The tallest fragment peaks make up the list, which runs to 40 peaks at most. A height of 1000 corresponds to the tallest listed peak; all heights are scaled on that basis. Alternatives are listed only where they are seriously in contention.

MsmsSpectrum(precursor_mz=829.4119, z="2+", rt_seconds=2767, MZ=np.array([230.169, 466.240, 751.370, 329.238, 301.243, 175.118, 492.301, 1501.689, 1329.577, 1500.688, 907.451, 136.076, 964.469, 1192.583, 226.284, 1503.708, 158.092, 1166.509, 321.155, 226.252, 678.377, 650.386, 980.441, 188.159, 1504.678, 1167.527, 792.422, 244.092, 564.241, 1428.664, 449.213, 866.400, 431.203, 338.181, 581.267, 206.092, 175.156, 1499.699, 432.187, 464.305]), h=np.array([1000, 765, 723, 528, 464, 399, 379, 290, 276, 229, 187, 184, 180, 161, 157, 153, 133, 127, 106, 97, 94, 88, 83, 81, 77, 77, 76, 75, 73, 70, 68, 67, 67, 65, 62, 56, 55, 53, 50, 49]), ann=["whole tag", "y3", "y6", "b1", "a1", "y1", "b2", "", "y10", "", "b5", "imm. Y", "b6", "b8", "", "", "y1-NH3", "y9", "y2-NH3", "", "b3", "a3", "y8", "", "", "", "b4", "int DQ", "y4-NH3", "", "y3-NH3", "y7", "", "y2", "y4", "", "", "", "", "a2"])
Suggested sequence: [+229.1629]-VYWNDGLDQYR
Probability correct: 99%
Runners-up: none in contention
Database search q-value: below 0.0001 | Protein match: Bifunctional 3'-phosphoadenosine 5'-phosphosulfate synthase 1 (PAPSS1, O43252) | Organism: Homo sapiens | Order taken from the database: none

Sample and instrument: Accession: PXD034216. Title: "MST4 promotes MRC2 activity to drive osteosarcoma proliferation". The sample originates from Homo sapiens. The sample: strain: SaOS-2; material: osteosarcoma cells; tmt mix: MST4 overexpression and empty vector control, three replicates each. The digest was prepared with trypsin. Which instrument and fragmentation? Orbitrap Fusion and HCD.